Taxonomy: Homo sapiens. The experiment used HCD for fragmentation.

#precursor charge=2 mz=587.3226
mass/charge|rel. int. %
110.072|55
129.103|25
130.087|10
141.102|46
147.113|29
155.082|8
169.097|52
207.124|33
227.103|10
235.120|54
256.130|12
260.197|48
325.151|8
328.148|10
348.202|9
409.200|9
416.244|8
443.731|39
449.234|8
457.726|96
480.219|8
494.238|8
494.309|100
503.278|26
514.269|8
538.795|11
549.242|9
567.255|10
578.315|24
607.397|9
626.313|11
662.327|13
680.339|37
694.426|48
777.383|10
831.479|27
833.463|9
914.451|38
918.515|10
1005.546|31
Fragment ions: 147.113 -> y1, 260.197 -> y2, 494.309 -> y4, 607.397 -> y5, 694.426 -> y6, 831.479 -> y7, 416.244 -> y7(2+), 918.515 -> y8, 1005.546 -> y9, 503.278 -> y9(2+), 538.795 -> y10(2+), 169.097 -> b2, 256.130 -> b3, 480.219 -> b5, 567.255 -> b6, 680.339 -> b7, 777.383 -> b8, 914.451 -> b9, 457.726 -> b9(2+), 514.269 -> b10(2+), 129.103 -> y1-H2O, 130.087 -> y1-NH3, 325.151 -> b4-H2O, 549.242 -> b6-H2O, 662.327 -> b7-H2O, 141.102 -> a2, 578.315 -> precursor-H2O(2+), 207.124 -> PH-CO internal, 235.120 -> PH internal, 348.202 -> LPH internal, 110.072 -> H immonium
Possible sequences:
1. PASSHSLPHIK, near certain
Mods: none | Precursor mass error: +0.4 ppm | Share of listed intensity explained: 89% | Bonds covered: 10 of 10 | Protein: SHC-transforming protein 4 (SHC4, Q6S5L8) | Organism: Homo sapiens | Order not shown by the fragments: none